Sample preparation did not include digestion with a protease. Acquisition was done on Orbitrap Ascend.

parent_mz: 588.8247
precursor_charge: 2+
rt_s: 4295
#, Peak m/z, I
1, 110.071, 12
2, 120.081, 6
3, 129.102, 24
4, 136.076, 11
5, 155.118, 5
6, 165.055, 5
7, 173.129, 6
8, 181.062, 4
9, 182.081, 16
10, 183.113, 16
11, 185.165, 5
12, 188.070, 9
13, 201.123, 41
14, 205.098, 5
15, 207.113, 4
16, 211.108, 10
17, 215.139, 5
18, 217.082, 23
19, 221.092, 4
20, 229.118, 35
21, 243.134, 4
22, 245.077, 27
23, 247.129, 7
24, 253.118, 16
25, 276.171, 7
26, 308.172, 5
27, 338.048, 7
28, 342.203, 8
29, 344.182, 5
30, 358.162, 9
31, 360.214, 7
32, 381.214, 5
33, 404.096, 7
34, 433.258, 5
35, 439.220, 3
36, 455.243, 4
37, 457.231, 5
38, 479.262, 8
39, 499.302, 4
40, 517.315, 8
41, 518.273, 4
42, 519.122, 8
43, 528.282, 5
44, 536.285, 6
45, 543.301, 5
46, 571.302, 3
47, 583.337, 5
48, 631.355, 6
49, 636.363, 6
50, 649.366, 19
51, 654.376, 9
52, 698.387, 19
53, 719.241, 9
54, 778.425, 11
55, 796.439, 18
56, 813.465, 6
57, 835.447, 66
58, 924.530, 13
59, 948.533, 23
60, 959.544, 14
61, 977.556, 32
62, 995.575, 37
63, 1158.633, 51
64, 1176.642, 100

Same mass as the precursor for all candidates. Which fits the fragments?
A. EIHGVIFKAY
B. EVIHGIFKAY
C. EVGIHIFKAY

(B)
Matched b and y ions stand at 10 for A, 15 for B and 12 for C.

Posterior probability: 99%
Peak labels:
110.071	imm(H)
120.081	imm(F)
136.076	imm(Y)
182.081	y_1
201.123	a_2
211.108	b_2-H2O
229.118	b_2
253.118	y_2
276.171	internal FK
308.172	internal IHG
342.203	b_3
381.214	y_3
455.243	internal HGIF
479.262	b_4
518.273	b_5-H2O
528.282	y_4
536.285	b_5
631.355	b_6-H2O
649.366	b_6
698.387	y_6
778.425	b_7-H2O
796.439	b_7
835.447	y_7
924.530	b_8
948.533	y_8
977.556	b_9-H2O
995.575	b_9
1176.642	parent